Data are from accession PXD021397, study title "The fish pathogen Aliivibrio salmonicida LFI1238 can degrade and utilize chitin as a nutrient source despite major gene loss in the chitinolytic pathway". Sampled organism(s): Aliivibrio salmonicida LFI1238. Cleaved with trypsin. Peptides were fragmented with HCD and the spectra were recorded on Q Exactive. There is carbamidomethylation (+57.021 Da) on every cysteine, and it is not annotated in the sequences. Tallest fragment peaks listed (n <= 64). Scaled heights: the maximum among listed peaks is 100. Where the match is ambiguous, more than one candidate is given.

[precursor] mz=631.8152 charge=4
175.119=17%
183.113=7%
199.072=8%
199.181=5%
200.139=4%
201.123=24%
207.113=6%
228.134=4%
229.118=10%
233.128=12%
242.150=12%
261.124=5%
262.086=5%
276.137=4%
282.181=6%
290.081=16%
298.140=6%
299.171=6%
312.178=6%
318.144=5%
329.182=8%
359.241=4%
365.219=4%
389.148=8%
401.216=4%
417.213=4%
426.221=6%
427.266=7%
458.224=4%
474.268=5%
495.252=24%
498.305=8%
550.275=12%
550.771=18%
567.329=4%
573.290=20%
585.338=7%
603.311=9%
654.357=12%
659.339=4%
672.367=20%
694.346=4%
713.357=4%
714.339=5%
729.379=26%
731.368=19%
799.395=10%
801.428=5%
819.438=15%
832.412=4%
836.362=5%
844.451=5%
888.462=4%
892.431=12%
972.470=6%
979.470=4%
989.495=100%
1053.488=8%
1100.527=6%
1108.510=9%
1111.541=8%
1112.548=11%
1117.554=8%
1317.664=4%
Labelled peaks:
175.119,y1
183.113,b2-17
200.139,b2
201.123,int. SL
228.134,int. NL
229.118,int. EV
233.128,int. PY-28
242.150,int. LQ
261.124,int. PY
262.086,int. CE-28
290.081,int. CE
299.171,int. ANL
312.178,y2
318.144,int. PYG
329.182,int. SLQ
389.148,int. CEV
401.216,b8-18(2+)
417.213,int. PYGV
426.221,y3
427.266,b4
495.252,y8(2+)
498.305,b5
550.771,y9-17(2+)
567.329,b6-18
573.290,y4
585.338,b6
654.357,b7-18
659.339,y11(2+)
672.367,b7
729.379,y6
799.395,y21(3+)
801.428,b8-18
819.438,b8
972.470,y8-17
979.470,b9
989.495,y8
1100.527,y9-17
1108.510,b10
1117.554,y9
1317.664,y11
Proposed sequence: KANLASSFCEVSLQPYGVFNHR, probability 99%
Mods: only the fixed ones
Formula: C112H170N32O33S
Monoisotopic mass: 2523.2329 Da
Explained intensity: 75%
Cleavages seen: 17 of 21
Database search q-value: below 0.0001
Source protein: N-acetyl-gamma-glutamyl-phosphate reductase (argC, B6EMN6)
Protein positions: 192-213
Measured neutral mass: 2523.232 Da
Residues the ladder does not order: N3-L4, S12-L13, P15-Y16, G17-V18